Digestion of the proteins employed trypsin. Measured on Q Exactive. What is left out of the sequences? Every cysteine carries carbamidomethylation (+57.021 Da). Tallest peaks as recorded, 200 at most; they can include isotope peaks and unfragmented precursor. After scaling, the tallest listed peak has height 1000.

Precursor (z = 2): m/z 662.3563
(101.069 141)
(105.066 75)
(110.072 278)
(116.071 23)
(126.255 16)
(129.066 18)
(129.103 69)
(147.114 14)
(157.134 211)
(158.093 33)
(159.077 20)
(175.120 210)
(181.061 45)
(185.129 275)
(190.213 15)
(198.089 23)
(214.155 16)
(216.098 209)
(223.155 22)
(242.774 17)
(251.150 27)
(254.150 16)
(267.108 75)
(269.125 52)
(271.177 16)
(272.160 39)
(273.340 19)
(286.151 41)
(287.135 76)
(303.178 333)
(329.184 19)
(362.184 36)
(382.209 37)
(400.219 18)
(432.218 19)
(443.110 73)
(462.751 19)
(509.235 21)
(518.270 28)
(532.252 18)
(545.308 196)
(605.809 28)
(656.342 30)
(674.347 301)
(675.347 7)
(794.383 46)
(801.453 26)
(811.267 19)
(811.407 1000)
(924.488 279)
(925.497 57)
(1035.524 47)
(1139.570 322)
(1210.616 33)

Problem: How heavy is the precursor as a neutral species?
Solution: Subtract 1.00728 from the m/z and multiply the result by 2: 1322.698 Da.

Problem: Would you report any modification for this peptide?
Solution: No, none.

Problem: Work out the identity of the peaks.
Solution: y1 +R (175.120) | y2 +Q (303.178) | y3 +E (432.218) | y4 +L (545.308) | y5 +E (674.347) | y6 +H (811.407) | y7 +L (924.488) | y7^2 (462.751) | y9 +SQ (1139.570) | y10 +A (1210.616) | y10^2 (605.809) | b2 +IA (185.129) | b3 +S (272.160) | b4 +Q (400.219) | y1-NH3 (158.093) | y2-NH3 (286.151) | y5-H2O (656.342) | y6-NH3 (794.383) | y8-NH3 (1035.524) | y8-NH3^2 (518.270) | b3-H2O (254.150) | b4-H2O (382.209) | a2 (157.134) | internal AS (159.077) | internal SQ-H2O (198.089) | internal SQ (216.098) | internal LH-CO (223.155) | internal LH (251.150) | internal HE (267.108) | internal ASQ-H2O (269.125) | internal ASQ (287.135) | internal SQL (329.184) | internal HELE (509.235) | imm(Q) (101.069) | imm(H) (110.072) | y5 13C (675.347) | y7 13C (925.497)

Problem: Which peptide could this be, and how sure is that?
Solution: IASQLHELEQR
Reliability: 99%

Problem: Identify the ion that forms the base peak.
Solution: Ion: y6. m/z: 811.407. Corresponds to the last 6 residues (HELEQR), charge 1+.